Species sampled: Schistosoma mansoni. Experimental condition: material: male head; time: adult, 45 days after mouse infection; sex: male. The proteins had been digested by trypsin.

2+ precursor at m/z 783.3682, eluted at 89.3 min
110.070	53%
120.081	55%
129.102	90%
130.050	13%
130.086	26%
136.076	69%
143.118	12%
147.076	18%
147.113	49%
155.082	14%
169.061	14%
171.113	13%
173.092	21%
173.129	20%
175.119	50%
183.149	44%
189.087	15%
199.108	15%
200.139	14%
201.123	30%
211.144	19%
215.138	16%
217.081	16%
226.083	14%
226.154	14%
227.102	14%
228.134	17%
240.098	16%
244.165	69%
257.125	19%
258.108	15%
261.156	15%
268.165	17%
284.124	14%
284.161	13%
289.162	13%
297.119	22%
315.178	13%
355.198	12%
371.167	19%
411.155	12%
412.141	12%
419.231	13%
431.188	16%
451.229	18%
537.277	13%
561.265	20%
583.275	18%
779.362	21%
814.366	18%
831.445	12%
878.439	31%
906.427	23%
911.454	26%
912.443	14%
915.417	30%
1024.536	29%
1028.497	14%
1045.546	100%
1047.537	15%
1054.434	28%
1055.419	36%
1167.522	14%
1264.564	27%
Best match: TSIPLGC[+57.0215]FEGNQDK [0.90]
Modified residues: carbamidomethylation on C7
Chemical formula: C66H104N18O24S
Calculated monoisotopic mass: 1564.7192 Da
Mass error: +1.7 ppm
Bonds covered: 6 of 13
Protein match: Transmembrane 9 superfamily member (A0A3Q0KRR9)
Position in protein: 160-173
Species: Schistosoma mansoni
Observed mass: 1564.722 Da
Order not fixed by the main ion series: T1-S2, G6-E9, G10-D13
Matched peaks: y1-H2O (129.102), imm. F (120.081), y1 (147.113), y9 (1054.434), y11 (1264.564), y1-NH3 (130.086), y5 (561.265), b2 (189.087), y10 (1167.522), b3-H2O (284.161)